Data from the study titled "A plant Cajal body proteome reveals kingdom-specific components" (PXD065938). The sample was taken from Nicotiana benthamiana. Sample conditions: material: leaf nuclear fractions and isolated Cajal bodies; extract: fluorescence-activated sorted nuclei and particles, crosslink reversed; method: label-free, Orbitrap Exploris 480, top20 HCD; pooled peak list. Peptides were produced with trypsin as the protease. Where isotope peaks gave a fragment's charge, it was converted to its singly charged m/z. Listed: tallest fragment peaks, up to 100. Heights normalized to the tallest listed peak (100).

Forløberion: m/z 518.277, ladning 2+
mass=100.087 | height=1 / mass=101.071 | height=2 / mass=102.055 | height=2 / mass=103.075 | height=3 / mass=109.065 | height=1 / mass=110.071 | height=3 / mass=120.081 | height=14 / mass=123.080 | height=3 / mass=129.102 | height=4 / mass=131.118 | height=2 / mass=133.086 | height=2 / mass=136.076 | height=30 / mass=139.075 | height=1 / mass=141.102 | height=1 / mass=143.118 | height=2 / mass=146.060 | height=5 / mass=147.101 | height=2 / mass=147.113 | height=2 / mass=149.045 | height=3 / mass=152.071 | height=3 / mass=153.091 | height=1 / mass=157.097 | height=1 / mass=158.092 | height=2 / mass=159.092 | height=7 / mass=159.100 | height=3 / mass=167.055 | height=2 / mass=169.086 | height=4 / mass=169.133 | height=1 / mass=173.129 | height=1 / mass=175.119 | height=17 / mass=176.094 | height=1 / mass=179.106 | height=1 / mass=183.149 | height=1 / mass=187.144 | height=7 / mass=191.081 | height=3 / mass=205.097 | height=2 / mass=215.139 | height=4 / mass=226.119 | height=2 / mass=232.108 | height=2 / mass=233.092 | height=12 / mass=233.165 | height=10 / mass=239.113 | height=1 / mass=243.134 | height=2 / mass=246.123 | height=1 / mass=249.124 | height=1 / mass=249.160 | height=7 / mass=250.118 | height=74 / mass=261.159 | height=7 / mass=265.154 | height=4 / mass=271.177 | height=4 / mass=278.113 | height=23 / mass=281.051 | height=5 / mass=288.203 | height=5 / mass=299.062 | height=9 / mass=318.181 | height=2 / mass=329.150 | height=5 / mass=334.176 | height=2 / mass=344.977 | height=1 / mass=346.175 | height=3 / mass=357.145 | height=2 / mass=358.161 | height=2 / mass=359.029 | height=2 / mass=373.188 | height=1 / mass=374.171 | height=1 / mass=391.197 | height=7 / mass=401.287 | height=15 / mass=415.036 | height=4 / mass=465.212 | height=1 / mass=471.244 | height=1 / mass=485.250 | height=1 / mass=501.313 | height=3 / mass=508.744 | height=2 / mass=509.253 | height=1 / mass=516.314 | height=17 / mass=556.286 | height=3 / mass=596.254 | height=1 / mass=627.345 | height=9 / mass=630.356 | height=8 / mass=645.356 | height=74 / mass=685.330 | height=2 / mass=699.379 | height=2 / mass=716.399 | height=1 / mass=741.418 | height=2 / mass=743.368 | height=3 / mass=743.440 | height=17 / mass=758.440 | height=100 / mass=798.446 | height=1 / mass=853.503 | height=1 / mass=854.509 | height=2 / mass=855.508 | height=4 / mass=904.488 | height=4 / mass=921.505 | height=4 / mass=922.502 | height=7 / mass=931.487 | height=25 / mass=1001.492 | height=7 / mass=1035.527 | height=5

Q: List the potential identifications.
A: NYIEDLLR
Certainty: confident, 99%
Not ruled out: none

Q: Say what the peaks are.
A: imm E = 102.06, imm Y = 136.08, y1-NH3 = 158.09, y1 = 175.12, int IE-CO = 215.14, int IE = 243.13, a2 = 250.12, y2-NH3 = 271.18, b2 = 278.11, y2 = 288.20, int IED = 358.16, b3-H2O = 373.19, b3-NH3 = 374.17, b3 = 391.20, y3 = 401.29, int IEDL = 471.24, y4 = 516.31, y5-H2O = 627.35, y5 = 645.36, y6-NH3 = 741.42, y6 = 758.44, y7 = 921.51

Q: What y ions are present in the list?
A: y1, y2, y3, y4, y5, y6 and y7.

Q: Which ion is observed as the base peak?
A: At m/z 758.440 the ion is y6, which denotes the last 6 residues (IEDLLR), charge 1+.

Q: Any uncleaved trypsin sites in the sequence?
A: No missed sites.